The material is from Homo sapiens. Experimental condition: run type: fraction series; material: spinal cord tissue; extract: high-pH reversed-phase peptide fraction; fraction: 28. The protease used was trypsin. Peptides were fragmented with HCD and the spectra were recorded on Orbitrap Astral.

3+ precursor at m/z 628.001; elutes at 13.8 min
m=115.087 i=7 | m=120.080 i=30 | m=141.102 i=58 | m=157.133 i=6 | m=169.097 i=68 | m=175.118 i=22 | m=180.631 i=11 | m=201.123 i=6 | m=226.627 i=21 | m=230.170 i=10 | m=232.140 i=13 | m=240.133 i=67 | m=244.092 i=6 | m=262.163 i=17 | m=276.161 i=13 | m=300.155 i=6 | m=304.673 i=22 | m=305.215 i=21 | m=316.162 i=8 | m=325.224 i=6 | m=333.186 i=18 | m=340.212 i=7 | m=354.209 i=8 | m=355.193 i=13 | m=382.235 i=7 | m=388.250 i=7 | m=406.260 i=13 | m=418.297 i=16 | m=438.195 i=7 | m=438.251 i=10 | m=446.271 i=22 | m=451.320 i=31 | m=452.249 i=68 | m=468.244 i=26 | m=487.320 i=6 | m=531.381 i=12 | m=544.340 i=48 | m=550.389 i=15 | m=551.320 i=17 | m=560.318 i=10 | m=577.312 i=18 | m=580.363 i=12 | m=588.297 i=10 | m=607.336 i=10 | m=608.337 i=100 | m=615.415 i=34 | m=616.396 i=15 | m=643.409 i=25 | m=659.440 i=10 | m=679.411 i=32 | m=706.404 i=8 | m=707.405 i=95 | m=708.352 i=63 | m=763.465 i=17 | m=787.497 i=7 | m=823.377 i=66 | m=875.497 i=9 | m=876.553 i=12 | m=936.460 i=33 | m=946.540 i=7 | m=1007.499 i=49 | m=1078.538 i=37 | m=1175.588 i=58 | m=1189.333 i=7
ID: [TMTpro]-M[Oxidation]VGVPAALDMMLTGR (0.99)
PTMs: a TMTpro tag on the N-terminus and oxidation on M1
Molecular formula: C74[13C]7H141N19[15N]2O23S3
Calculated mass: 1880.9847 Da
Matched intensity: 71%
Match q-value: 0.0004
Protein: Trifunctional enzyme subunit alpha, mitochondrial (HADHA, P40939)
Residues: 191-205
Taxon: Homo sapiens
Observed mass: 1880.981 Da
Order not fixed by the main ion series: none
Fragment annotation: [(141.102, "internal-PA-CO"), (169.097, "internal-PA"), (175.118, "y1"), (232.140, "y2"), (240.133, "internal-PAA"), (300.155, "internal-ALD"), (305.215, "intact tag"), (316.162, "y3-NH3"), (333.186, "y3"), (446.271, "y4"), (452.249, "b1"), (468.244, "internal-PAALD"), (487.320, "b2-CH4SO"), (544.340, "b3-CH4SO"), (551.320, "b2"), (577.312, "y5"), (588.297, "y11(2+)"), (608.337, "b3"), (643.409, "b4-CH4SO"), (679.411, "a4"), (707.405, "b4"), (708.352, "y6"), (823.377, "y7"), (875.497, "b6"), (936.460, "y8"), (946.540, "b7"), (1007.499, "y9"), (1078.538, "y10"), (1175.588, "y11")]